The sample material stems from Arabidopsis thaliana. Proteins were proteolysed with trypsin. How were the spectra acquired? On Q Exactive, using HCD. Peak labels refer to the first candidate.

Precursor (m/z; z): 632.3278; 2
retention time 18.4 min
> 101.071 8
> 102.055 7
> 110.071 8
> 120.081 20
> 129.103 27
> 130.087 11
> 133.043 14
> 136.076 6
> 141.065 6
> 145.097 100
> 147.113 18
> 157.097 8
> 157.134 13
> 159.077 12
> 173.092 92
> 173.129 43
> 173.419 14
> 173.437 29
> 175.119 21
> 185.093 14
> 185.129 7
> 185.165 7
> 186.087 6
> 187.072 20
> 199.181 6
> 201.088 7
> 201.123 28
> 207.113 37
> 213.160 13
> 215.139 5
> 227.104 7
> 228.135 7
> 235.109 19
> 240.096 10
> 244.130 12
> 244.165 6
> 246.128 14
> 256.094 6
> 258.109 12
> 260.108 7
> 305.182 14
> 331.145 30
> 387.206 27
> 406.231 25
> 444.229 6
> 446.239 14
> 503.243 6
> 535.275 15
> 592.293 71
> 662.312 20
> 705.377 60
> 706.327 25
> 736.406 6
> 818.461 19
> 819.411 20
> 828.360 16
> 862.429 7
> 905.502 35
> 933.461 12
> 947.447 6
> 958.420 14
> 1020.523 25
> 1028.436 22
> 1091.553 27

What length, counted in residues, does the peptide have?
It has 13 residues.

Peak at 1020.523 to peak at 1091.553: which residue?
For a gap of 71.030, the match is alanine (A), with residue mass 71.037.

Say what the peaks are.
147.11 (y1), 305.18 (y3), 406.23 (y4), 535.28 (y5), 592.29 (y6), 705.38 (y7), 818.46 (y8), 905.50 (y9), 1020.52 (y10), 1091.55 (y11), 173.09 (b2), 244.13 (b3), 129.10 (y1-H2O), 130.09 (y1-NH3), 201.12 (y2-NH3), 145.10 (a2), 141.07 (int. SA-H2O), 159.08 (int. SA), 187.07 (int. AD), 258.11 (int. AAD), 102.06 (E immonium)

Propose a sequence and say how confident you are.
* TAADSLLGETSAK | 99%

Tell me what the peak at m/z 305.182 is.
m/z 305.182 = y3; the last 3 residues (SAK), charge 1+.

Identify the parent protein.
Probable nucleolar protein 5-2 (NOP5-2, Q9MAB3), residues 438 to 450.

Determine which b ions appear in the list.
b2 and b3.

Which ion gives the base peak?
Ion: a2. m/z: 145.097. Corresponds to the first 2 residues (TA), charge 1+, minus CO.